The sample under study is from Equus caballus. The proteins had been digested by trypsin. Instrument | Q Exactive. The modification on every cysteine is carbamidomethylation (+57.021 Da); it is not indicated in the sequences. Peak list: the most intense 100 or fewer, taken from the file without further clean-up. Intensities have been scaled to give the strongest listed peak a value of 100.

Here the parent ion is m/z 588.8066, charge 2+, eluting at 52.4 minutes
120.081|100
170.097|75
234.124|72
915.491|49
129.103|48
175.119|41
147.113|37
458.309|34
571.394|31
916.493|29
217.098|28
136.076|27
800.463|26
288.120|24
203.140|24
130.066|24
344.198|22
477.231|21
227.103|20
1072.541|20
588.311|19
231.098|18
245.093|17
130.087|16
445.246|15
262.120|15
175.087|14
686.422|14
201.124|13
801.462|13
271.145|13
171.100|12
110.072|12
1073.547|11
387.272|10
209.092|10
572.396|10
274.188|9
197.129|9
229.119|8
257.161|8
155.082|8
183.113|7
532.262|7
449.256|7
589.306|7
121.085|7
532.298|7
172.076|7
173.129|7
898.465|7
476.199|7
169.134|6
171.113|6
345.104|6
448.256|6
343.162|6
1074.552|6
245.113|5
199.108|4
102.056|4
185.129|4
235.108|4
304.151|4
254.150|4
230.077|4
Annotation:
y(1): 175.119
y(2): 274.188
y(3): 387.272
y(4): 458.309
y(5): 571.394
y(6): 686.422
y(7): 800.463
y(8): 915.491
b(2): 262.120
y(2)-NH3: 257.161
y(8)-NH3: 898.465
b(2)-NH3: 245.093
a(2): 234.124
IA internal: 185.129
DI-CO internal: 201.124
DI internal: 229.119
DN internal: 230.077
NDI internal: 343.162
DND internal: 345.104
immonium F: 120.081
immonium F+i: 121.085
y(5)+i: 572.396
y(7)+i: 801.462
y(8)+i: 916.493
What it could be:
1. NFDNDIALVR (0.99)
Modifications: none; Chemical formula: C51H81N15O17; Error: +4.4 ppm; Explained intensity: 46%; Bond coverage: 8 of 9; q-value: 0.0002; Protein: Complement C1s subcomponent (C1S, A0A9L0SXE9)